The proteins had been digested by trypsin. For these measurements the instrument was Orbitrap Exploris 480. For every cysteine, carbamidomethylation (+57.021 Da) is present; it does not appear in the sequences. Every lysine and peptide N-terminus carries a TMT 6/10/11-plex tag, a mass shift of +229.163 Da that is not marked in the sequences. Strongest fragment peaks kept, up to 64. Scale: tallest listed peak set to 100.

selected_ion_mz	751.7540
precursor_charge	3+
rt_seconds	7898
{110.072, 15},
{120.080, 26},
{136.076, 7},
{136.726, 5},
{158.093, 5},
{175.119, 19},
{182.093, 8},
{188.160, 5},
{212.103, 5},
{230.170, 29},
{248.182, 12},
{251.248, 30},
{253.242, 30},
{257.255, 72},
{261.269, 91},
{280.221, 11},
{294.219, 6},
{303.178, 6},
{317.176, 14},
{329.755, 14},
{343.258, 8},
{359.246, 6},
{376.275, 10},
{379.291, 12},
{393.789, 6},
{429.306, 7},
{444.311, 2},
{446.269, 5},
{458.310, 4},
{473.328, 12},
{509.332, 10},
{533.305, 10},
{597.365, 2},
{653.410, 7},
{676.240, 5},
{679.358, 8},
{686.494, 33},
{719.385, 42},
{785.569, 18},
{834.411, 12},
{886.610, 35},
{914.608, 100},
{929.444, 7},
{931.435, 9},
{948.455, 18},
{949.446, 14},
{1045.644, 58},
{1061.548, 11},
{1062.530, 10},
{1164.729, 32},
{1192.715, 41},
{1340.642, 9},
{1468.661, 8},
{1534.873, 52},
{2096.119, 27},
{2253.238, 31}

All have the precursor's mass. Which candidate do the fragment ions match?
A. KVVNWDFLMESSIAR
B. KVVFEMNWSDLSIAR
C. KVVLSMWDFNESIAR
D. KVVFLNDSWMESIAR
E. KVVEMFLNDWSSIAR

The answer is KVVEMFLNDWSSIAR, option E. Matched b and y fragment ions: 8 for A, 9 for B, 7 for C, 7 for D and 17 for E.

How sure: 0.99
Peak labels: 120.080: immonium F, 158.093: y1-17, 175.119: y1, 230.170: tag ion, 294.219: b1^2+, 359.246: y3, 446.269: y4, 533.305: y5, 653.410: b7^2+, 686.494: b2, 719.385: y6, 785.569: b3, 834.411: y7, 886.610: a4, 914.608: b4, 931.435: y8-17, 948.455: y8, 1045.644: b5, 1061.548: y9, 1164.729: a6, 1192.715: b6, 1468.661: y12, 1534.873: b9, 2253.238: precursor